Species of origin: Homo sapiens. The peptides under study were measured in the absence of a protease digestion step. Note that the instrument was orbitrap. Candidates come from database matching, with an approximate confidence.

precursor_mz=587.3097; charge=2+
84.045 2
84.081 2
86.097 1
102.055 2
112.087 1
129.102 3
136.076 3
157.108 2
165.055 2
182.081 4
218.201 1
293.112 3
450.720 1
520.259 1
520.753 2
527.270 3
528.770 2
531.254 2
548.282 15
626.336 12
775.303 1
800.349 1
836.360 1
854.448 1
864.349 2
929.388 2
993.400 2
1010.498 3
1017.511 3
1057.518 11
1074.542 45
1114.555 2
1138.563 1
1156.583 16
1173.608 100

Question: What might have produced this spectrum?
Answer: RYIDTHNRV, probability 99%

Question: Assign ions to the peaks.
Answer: {"1173.608": "precursor", "548.282": "b4", "626.336": "y5", "1017.511": "y8", "136.076": "immonium Y", "528.770": "b8^2+", "531.254": "b4-NH3", "450.720": "b7^2+", "854.448": "y7", "112.087": "immonium R-NH3", "86.097": "immonium L/I", "520.259": "b8-NH3^2+"}

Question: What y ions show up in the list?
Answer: y5, y7 and y8.